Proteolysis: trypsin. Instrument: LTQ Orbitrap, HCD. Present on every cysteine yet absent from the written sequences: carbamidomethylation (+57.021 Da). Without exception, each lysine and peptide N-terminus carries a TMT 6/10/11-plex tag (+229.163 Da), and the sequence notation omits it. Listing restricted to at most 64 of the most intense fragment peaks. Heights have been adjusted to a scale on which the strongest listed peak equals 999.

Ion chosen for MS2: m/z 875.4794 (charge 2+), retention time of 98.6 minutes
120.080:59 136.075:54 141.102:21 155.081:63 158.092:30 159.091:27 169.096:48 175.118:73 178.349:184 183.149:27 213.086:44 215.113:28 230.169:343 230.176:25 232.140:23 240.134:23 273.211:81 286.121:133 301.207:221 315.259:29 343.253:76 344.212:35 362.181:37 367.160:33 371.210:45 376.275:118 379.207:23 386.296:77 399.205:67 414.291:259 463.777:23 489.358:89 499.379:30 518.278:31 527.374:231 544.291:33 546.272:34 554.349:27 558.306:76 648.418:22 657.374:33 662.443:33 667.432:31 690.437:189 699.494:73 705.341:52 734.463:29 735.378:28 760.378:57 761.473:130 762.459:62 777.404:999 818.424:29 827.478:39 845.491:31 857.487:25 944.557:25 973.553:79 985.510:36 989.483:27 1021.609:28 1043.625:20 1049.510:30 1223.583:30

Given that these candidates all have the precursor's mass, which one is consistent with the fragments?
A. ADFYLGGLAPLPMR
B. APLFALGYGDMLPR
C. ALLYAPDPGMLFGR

Candidate C, ALLYAPDPGMLFGR.

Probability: 0.99
Labelled peaks: 120.080 -> F immonium; 136.075 -> Y immonium; 141.102 -> internal AP-CO; 155.081 -> internal PG; 158.092 -> y1-NH3; 169.096 -> internal AP; 175.118 -> y1; 213.086 -> internal PD; 215.113 -> y2-NH3; 230.169 -> whole tag; 232.140 -> y2; 273.211 -> a1; 286.121 -> internal PGM; 301.207 -> b1; 362.181 -> y3-NH3; 367.160 -> internal PDPG; 379.207 -> y3; 386.296 -> a2; 399.205 -> internal PGML; 414.291 -> b2; 499.379 -> a3; 527.374 -> b3; 546.272 -> internal PGMLF; 662.443 -> a4; 690.437 -> b4; 760.378 -> y7-NH3; 761.473 -> b5; 777.404 -> y7; 973.553 -> b7; 989.483 -> y9; 1223.583 -> y11